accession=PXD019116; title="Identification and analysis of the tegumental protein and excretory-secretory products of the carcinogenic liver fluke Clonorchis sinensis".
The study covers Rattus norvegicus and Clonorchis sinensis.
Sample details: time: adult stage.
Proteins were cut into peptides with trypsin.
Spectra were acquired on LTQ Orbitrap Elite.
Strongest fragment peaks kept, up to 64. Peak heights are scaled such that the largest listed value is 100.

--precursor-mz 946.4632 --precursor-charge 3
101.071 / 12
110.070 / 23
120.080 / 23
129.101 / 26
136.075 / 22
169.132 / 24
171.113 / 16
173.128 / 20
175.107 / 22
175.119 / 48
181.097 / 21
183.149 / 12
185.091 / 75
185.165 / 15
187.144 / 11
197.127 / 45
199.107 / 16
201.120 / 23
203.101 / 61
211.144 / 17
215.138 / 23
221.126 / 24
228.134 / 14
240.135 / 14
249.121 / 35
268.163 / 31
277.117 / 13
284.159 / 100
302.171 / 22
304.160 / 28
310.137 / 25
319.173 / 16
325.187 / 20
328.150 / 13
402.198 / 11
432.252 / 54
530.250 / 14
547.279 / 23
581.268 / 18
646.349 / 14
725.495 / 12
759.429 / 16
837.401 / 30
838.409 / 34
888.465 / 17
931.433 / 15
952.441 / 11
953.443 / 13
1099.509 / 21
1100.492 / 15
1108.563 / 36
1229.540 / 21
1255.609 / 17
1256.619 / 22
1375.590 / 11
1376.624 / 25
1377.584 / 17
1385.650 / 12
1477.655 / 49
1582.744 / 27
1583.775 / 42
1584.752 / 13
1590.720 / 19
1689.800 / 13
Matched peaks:
175.119,y1
319.173,y3
432.252,y4
547.279,y5
646.349,y6
759.429,y7
888.465,y8
1108.563,y10
201.120,b2
530.250,b5
931.433,b9
1255.609,b12
1582.744,b15
173.128,a2
310.137,internal-PTE-H2O
325.187,internal-PVQ
328.150,internal-PTE
402.198,internal-KDGT
101.071,Q immonium
120.080,F immonium
136.075,Y immonium
1256.619,b12 isotope
Leading candidate: ISAEEKDGTPVQPTEFGYELVDISGR
How sure: 99%
Precursor error: -3.1 ppm; Matched intensity: 31%; Bond coverage: 13 of 25; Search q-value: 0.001; Residues the ladder does not order: I1-S2, A3-E5, K6-T9, P10-Q12, P13-E15, G17-Y18, S24-G25